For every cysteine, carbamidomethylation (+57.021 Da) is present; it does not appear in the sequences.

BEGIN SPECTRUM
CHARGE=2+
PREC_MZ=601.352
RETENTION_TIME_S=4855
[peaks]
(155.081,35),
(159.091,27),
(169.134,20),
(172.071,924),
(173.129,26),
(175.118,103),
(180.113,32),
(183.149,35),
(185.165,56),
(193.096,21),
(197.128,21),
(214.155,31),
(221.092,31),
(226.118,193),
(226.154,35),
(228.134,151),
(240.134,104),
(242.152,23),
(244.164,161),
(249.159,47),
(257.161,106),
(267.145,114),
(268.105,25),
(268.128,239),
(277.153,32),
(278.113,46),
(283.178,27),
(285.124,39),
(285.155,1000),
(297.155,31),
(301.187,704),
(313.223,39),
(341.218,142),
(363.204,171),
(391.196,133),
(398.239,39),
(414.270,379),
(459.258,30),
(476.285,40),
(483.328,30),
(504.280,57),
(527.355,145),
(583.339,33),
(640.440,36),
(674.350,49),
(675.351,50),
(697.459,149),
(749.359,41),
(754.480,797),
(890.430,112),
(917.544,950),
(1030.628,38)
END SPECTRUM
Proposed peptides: {"NGLYGALVIGPK": "90%", "NGLYGAVLIGPK": "10%"}
These differ by one swap of neighbours.
Formula: C56H92N14O15; Theoretical neutral mass: 1200.6867 Da; Share of listed intensity explained: 77%; Cleavages seen: 7 of 11; Precursor neutral mass: 1200.689 Da
Assigned peaks (first sequence): {"155.081": "int. GP", "172.071": "b2", "193.096": "int. YG-CO", "221.092": "int. YG", "226.154": "y2-H2O", "242.152": "int. GAL", "244.164": "y2", "249.159": "int. LY-CO", "257.161": "a3", "267.145": "b3-H2O", "268.128": "b3-NH3", "277.153": "int. LY", "283.178": "y3-H2O", "285.155": "b3", "301.187": "y3", "341.218": "int. GALV", "391.196": "int. GLYG", "414.270": "y4", "697.459": "y7", "754.480": "y8", "917.544": "y9", "1030.628": "y10"}

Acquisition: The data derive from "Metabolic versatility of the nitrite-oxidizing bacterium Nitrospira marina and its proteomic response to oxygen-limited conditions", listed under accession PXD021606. Derived from Nitrospira marina Nb-295. Sample details: strain: Nb-295; material: cells. Protease for the digest: trypsin. The mass spectrometer was Q Exactive.